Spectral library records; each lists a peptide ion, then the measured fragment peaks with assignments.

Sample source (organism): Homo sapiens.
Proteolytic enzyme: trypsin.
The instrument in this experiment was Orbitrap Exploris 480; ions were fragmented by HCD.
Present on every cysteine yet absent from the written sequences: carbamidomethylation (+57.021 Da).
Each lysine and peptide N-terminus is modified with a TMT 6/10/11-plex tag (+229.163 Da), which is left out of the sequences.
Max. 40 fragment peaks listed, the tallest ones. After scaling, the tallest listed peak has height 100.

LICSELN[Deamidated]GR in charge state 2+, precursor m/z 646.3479
* 1137.575/12
* 1134.559/12
* 1133.565/4
* 1062.537/6
* 1060.553/16 "b7"
* 963.534/3
* 949.446/7 "y8"
* 945.538/6
* 836.357/5 "y7"
* 832.439/23 "b5"
* 804.451/9 "a5"
* 703.396/9 "b4"
* 616.369/9 "b3"
* 614.851/4
* 588.373/3 "a3"
* 475.346/4
* 473.329/4
* 460.253/8 "y4"
* 456.337/13 "b2"
* 428.343/3 "a2"
* 383.718/3
* 376.274/7
* 347.167/17 "y3"
* 343.254/25 "b1"
* 330.139/8 "y3-NH3"
* 329.157/3 "y3-H2O"
* 315.259/12 "a1"
* 312.130/3
* 301.163/5
* 248.180/4
* 232.140/100 "y2"
* 230.170/46 "whole tag"
* 215.113/8 "y2-NH3"
* 175.119/17 "y1"
* 158.092/9 "y1-NH3"
* 133.043/5 "Imm-C(cam)"
* 116.070/3
* 115.086/3
* 112.087/5 "Imm-R-NH3"
* 110.071/8
Assignment confidence: 0.99

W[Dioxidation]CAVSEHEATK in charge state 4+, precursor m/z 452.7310
* 750.373/6
* 680.312/11
* 679.298/28 "b3"
* 677.404/27 "y4"
* 659.385/13 "y4-H2O"
* 651.312/22 "a3"
* 608.270/31 "b2"
* 580.277/13 "a2"
* 576.357/12
* 548.361/40 "y3"
* 546.754/7
* 530.349/8 "y3-H2O"
* 517.264/10
* 515.771/8 "y7^2+"
* 483.185/8 "internal SEHE"
* 477.324/17 "y2"
* 465.266/13
* 447.314/12
* 438.764/24
* 430.230/13
* 409.244/100
* 407.733/19 "y5^2+"
* 376.275/32 "y1"
* 373.254/11
* 354.142/14 "internal SEH"
* 351.731/44
* 337.206/5
* 336.130/9 "internal SEH-H2O"
* 320.136/5
* 267.108/15 "internal EH"
* 249.098/8 "internal EH-H2O"
* 248.181/35
* 230.170/49 "whole tag"
* 175.118/8
* 138.067/6
* 136.076/6
* 133.043/14 "Imm-C(cam)"
* 120.081/9
* 116.016/18
* 110.071/71 "Imm-H"
Assignment confidence: 0.90

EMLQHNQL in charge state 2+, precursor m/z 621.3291
* 868.453/7 "b5"
* 840.454/5 "a5"
* 749.403/5
* 731.395/100 "b4"
* 730.395/4
* 703.400/21 "a4"
* 603.338/55 "b3"
* 602.345/5
* 593.369/9
* 577.341/5
* 576.341/5
* 575.345/10 "a3"
* 556.276/5
* 520.315/26
* 519.312/11
* 500.264/4
* 492.324/6
* 491.751/22 "b6^2+"
* 491.242/6
* 490.252/32 "b2"
* 483.238/5 "b6-NH3^2+"
* 477.755/6
* 462.258/5 "a2"
* 434.731/15 "b5^2+"
* 420.734/4
* 412.219/5
* 372.244/12
* 363.141/4
* 359.212/14 "b1"
* 339.166/6
* 301.207/9
* 273.211/5
* 252.109/12 "internal HN"
* 243.108/7 "internal NQ"
* 242.149/6 "y2-H2O"
* 230.170/25 "whole tag"
* 226.081/5
* 133.043/8
* 132.077/7
* 110.071/98 "Imm-H"
Assignment confidence: 0.95